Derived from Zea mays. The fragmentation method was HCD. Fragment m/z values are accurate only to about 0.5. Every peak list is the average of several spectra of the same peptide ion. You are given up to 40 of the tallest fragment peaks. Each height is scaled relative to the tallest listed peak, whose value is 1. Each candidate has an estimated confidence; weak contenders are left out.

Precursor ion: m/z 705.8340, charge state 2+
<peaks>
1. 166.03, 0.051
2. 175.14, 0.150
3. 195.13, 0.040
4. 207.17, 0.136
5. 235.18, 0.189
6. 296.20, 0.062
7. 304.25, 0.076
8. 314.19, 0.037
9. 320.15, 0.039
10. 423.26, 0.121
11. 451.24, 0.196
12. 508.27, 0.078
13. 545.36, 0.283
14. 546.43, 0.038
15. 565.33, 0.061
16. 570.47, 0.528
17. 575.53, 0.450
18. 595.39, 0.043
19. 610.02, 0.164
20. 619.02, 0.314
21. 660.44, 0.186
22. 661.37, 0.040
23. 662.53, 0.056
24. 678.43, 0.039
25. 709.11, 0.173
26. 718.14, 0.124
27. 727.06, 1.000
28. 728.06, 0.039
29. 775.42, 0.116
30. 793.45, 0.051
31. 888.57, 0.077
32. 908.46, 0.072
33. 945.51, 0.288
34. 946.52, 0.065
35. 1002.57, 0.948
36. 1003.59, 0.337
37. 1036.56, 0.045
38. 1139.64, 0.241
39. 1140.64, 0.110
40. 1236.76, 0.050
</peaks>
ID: SSPHGGLDDQIER
P(correct): 0.99
Backbone bonds with an ion: 9 of 12
Order not shown by the fragments: S2-P3, Q10-I11, E12-R13
Ion assignments: 175.14 = y1 or b2; 304.25 = y2; 545.36 = y4; 546.43 = y4 M+1; 570.47 = y10^2; 610.02 = y11-H2O^2 or b12-H2O^2; 619.02 = y11^2 or b12^2; 660.44 = y5; 661.37 = y5 M+1; 662.53 = y12^2; 775.42 = y6; 888.57 = y7; 945.51 = y8; 946.52 = y8 M+1; 1002.57 = y9; 1003.59 = y9 M+1; 1139.64 = y10; 1140.64 = y10 M+1